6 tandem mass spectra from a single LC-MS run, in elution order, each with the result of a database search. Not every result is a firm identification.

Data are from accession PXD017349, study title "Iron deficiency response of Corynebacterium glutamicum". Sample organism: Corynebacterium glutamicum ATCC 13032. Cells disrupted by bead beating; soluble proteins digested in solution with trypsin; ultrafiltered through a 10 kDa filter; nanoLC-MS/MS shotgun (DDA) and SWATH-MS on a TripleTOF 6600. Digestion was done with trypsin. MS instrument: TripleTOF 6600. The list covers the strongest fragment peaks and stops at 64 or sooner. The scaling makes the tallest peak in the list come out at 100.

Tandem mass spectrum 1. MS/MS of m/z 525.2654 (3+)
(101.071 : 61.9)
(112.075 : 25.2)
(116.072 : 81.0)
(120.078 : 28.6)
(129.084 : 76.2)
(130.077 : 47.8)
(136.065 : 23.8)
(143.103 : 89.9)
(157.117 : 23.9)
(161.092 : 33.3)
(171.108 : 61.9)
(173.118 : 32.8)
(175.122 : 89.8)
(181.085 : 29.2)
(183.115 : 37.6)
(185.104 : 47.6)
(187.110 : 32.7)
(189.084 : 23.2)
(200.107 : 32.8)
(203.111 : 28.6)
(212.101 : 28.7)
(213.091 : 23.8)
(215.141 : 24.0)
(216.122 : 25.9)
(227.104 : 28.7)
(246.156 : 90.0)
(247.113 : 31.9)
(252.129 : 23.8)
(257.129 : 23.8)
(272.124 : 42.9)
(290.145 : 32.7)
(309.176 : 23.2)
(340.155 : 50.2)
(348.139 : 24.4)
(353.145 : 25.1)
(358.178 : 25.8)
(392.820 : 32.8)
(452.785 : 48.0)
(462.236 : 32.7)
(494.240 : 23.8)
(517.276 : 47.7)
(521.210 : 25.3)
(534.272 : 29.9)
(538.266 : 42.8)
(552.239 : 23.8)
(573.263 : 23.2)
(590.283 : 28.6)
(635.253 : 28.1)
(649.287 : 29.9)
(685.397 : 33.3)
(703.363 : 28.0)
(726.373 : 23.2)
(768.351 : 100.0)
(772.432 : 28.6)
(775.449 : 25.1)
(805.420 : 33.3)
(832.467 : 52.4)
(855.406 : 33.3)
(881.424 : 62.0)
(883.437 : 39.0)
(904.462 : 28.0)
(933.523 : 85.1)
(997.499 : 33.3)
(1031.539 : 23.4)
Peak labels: y5 = 726.373 | y8 = 997.499 | b2 = 189.084 | y6-CH4SO = 775.449 | y7-CH4SO = 832.467 | a2 = 161.092
Candidate: STSTTVTGIEM[+15.9949]FRK [tentative]

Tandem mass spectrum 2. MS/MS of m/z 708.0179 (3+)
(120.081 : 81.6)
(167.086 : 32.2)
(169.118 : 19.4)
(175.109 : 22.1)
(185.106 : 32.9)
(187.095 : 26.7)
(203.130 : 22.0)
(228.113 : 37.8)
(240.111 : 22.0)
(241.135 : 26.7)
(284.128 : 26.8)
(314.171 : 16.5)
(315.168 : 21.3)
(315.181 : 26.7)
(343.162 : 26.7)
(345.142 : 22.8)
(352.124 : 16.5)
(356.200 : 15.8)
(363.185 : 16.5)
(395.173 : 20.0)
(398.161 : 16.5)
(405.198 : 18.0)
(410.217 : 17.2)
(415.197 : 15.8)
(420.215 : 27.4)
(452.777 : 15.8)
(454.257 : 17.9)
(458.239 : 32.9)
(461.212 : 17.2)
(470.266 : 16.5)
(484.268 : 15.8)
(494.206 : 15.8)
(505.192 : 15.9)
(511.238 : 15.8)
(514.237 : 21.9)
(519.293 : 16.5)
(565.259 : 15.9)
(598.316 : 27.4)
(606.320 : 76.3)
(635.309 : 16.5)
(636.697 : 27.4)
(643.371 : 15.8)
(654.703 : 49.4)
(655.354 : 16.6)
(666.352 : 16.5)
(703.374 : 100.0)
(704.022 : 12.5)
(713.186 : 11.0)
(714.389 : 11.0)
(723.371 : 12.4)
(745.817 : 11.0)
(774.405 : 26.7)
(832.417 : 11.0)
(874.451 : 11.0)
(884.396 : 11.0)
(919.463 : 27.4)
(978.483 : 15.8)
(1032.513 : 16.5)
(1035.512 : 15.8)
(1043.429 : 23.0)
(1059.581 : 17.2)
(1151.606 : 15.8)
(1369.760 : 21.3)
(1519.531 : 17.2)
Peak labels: y4 = 420.215 | y5 = 519.293 | y6 = 606.320 | y7 = 703.374 | y8 = 774.405 | y10 = 978.483 | y11 = 1035.512 | b3 = 315.168 | b6-H2O = 598.316 | b7-H2O = 655.354 | internal GLGD = 343.162 | Imm-F = 120.081
Candidate: EKGLSTGLGDEGGFAPSVGSTR [fairly confident]

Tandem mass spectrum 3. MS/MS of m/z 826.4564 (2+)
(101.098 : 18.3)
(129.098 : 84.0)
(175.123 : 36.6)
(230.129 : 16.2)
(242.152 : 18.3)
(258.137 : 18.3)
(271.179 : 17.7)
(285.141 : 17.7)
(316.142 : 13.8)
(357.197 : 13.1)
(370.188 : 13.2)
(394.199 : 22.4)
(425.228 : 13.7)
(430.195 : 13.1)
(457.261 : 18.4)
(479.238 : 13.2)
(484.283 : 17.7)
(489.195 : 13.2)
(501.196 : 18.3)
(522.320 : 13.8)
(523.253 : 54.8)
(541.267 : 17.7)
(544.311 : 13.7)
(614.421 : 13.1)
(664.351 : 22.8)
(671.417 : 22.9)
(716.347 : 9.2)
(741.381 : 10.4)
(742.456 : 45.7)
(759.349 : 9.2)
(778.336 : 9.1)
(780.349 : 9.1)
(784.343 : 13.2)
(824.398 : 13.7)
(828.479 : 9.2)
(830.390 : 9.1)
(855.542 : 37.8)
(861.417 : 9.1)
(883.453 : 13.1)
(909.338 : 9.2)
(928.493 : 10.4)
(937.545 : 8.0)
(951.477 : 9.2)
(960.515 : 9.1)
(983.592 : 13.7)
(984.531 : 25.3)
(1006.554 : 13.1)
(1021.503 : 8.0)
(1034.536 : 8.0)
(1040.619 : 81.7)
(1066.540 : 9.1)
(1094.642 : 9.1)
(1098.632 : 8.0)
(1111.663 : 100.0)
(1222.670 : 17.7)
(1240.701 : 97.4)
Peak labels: y6 = 671.417 | y7 = 742.456 | y8 = 855.542 | y9 = 983.592 | y10 = 1040.619 | y11 = 1111.663 | y12 = 1240.701 | b5 = 541.267 | y2-NH3 = 271.179 | y4-NH3 = 484.283 | y11-NH3 = 1094.642 | y12-H2O = 1222.670 | b5-H2O = 523.253 | b8-NH3 = 780.349 | b11-NH3 = 1021.503 | internal QI = 242.152
Candidate: [-17.0265]-QATKEAGQIAGLNVLR [fairly confident]

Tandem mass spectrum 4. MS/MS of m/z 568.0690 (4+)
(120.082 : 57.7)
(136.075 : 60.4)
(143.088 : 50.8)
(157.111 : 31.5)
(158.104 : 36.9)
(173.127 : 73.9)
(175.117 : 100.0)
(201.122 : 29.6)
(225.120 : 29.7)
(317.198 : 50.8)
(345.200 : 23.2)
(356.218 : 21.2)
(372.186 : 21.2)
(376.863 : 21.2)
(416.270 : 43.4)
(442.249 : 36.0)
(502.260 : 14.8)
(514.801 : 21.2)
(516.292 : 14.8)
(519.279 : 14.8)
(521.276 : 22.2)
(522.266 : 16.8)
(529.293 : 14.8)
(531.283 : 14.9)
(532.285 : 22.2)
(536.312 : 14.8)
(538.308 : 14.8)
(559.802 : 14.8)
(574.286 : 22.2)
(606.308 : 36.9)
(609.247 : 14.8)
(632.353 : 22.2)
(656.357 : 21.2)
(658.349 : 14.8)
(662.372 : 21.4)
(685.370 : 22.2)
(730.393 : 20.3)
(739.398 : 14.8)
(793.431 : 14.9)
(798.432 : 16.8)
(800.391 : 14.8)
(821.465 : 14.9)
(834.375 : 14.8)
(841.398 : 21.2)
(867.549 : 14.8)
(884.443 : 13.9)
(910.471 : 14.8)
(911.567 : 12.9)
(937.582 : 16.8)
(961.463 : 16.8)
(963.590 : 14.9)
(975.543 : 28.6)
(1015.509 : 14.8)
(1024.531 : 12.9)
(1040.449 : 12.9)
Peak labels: y1 = 175.117 | y5 = 531.283 | y10++ = 514.801 | b2 = 201.122 | b6 = 685.370 | b7 = 800.391 | a2 = 173.127
Candidate: TVDQLKDGRLDILVATDVAAR [fairly confident]

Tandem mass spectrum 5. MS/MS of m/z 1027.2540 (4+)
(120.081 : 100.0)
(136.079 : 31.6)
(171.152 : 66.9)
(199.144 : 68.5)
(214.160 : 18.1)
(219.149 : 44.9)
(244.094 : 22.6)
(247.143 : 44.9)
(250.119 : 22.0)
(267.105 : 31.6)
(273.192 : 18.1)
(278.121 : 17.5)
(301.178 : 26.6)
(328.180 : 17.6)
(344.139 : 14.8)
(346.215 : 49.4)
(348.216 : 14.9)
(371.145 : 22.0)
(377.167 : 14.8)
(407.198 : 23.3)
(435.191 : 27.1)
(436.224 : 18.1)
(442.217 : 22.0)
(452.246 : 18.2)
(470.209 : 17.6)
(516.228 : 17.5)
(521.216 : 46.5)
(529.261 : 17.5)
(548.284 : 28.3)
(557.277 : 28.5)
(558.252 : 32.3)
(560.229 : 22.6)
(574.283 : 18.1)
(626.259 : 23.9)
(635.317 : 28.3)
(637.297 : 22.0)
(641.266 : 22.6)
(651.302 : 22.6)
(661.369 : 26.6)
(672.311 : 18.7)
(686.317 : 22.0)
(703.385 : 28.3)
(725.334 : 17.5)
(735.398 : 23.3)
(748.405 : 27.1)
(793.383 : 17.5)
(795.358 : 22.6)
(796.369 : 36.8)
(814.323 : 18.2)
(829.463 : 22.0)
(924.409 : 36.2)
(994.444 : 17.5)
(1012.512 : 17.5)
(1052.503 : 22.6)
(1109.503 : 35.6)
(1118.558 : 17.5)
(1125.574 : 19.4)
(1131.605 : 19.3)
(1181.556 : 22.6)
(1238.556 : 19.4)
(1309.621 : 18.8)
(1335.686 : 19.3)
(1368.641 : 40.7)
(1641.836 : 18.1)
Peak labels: y6 = 637.297 | y8 = 795.358 | y9 = 924.409 | y10 = 1052.503 | y14 = 1368.641 | b2 = 199.144 | b3 = 346.215 | b14++ = 793.383 | internal PAEHI = 548.284 | internal PAEHIL = 661.369 | Imm-F = 120.081
Candidate: VVFVENYNVSPAEHILPASDVSEQISTAGKEASGTSNMK [tentative]

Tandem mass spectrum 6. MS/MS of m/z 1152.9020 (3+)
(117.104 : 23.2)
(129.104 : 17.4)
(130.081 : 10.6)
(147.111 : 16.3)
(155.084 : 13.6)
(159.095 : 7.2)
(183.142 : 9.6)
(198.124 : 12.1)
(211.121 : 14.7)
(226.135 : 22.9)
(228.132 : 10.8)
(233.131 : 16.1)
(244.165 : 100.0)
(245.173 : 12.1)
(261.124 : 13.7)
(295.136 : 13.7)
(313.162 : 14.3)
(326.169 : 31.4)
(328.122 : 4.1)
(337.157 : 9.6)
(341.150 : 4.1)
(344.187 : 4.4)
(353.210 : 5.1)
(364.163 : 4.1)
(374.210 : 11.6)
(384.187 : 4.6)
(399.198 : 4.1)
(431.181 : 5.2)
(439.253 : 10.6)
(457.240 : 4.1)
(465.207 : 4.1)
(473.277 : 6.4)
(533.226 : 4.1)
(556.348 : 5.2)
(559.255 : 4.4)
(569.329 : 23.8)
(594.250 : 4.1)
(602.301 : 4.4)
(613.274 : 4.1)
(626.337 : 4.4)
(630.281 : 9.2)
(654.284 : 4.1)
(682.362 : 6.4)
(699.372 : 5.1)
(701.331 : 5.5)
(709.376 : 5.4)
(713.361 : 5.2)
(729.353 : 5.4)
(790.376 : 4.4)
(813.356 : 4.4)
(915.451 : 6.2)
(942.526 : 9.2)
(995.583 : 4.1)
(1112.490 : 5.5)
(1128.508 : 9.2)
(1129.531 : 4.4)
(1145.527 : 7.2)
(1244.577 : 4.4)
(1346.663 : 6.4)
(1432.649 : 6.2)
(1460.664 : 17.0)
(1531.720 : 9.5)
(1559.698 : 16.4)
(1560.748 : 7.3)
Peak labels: y1 = 147.111 | y2 = 244.165 | y5 = 569.329 | y8 = 942.526 | b2 = 228.132 | internal EVP = 326.169 | internal LPID = 439.253 | internal VPYL = 473.277 | internal PYLPID = 699.372
Candidate: VQPGASSTEVSWEQLRDTEWEVPYLPIDPK [tentative]